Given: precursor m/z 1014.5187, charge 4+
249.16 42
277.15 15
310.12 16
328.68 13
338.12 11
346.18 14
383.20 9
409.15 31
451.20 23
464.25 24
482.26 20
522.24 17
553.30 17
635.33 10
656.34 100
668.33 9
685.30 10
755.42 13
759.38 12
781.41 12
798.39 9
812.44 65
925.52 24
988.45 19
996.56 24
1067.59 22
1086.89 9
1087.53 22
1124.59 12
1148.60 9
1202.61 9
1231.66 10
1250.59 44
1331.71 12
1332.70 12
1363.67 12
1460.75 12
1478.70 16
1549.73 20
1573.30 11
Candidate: YIC(pam)YALLAGDASVLNDRC(cam)LNGLKETYAALGVPAGNAAR, 40%; alternatively other, 60%
Neutral mass: 4054.046 Da
Marked peaks:
* 249.16 = a2
* 277.15 = b2
* 310.12 = internal-C(pam)Y-CO
* 328.68 = y7++
* 338.12 = internal-C(pam)Y
* 409.15 = internal-C(pam)YA
* 451.20 = b3
* 522.24 = internal-IC(pam)YA
* 656.34 = y7
* 685.30 = b5
* 755.42 = y8
* 798.39 = b6
* 812.44 = y9
* 925.52 = y10
* 996.56 = y11
* 1067.59 = y12
* 1331.71 = y14
* 1460.75 = y15

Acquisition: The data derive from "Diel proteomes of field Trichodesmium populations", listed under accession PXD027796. Conditions of this sample: organism: Trichodesmium; material: colonies of mixed morphology; setting: open ocean surface, subtropical Atlantic; extract: SDS protein extract, tryptic digest. The digestion used trypsin. These spectra were measured on Q Exactive HF.